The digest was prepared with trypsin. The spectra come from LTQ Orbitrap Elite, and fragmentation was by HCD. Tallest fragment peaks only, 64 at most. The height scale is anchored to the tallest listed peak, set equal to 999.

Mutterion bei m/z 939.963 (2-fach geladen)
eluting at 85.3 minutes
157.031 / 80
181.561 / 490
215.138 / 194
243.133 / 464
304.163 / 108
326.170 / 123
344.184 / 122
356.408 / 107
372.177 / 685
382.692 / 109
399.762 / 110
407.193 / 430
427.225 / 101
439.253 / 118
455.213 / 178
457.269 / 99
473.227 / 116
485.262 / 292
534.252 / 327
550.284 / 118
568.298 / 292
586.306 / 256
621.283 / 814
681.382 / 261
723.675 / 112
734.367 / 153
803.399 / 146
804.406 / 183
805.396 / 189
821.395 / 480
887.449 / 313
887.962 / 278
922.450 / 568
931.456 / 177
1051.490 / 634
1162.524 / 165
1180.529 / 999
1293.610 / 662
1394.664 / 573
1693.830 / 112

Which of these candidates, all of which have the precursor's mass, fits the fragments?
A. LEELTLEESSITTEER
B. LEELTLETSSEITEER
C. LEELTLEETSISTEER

It's C: LEELTLEETSISTEER.

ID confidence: near certain, 99%
Fragment ions:
  215.138 a2
  243.133 b2
  304.163 y2
  344.184 a3
  372.177 b3
  473.227 internal EELT
  485.262 b4
  534.252 y4
  568.298 b5-H2O
  586.306 b5
  621.283 y5
  681.382 b6-H2O
  734.367 y6
  803.399 y7-H2O
  821.395 y7
  922.450 y8
  931.456 p-NH3++
  1051.490 y9
  1162.524 y10-H2O
  1180.529 y10
  1293.610 y11
  1394.664 y12